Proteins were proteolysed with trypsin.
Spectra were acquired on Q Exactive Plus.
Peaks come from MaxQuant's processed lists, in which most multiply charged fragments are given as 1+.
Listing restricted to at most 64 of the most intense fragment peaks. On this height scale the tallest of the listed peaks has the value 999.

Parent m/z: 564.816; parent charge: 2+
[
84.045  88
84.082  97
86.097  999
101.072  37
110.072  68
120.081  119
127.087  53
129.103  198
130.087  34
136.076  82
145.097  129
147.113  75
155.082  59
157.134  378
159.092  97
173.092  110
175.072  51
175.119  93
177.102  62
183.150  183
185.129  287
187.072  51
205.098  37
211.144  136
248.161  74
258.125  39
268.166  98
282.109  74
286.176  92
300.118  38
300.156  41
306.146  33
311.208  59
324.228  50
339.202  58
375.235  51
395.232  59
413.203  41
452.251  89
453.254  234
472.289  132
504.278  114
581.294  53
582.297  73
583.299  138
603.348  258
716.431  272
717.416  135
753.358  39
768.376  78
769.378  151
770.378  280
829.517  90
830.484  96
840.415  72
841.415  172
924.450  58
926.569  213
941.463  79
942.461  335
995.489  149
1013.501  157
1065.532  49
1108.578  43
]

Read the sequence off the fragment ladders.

The precursor's neutral mass is 1127.617 Da, given m/z 564.816 and charge 2+.

y series (read from the C-terminus; start 19.018, water plus a proton):
y1 175.119: +156.101 = R
y3 375.235: +200.116 = possibly L/I + S, or T + V
y4 504.278: +129.043 = E
y5 603.348: +99.070 = V
y6 716.431: +113.083 = L/I
y7 829.517: +113.086 = L/I
y8 926.569: +97.052 = P
Final y -> MH+: 202.06 = possibly D + S

b ladder, read from the N-terminal end, beginning with a proton (1.007):
b 300.118: +299.111 = a gap, left open
b 413.203: +113.085 = L/I

Putting the steps together: {202.06}PLLVE{200.116}R. This is not a full sequence. L = Leu or Ile.

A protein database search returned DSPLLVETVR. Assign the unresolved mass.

The gap of 202.06 is DS, calculated 202.059.
The gap of 200.116 is TV, calculated 200.116.
Peptide mass: 1127.619 Da (calculated).

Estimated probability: 0.99
Peaks accounted for: 86.097 is L/I immonium; 716.431 is y6; 603.348 is y5; 926.569 is y8; 504.278 is y4; 175.119 is y1; 829.517 is y7; 84.045 is E-H2O immonium; 282.109 is b3-H2O; 375.235 is y3; 175.072 is a2; 324.228 is int. PLL; 413.203 is b4; 300.118 is b3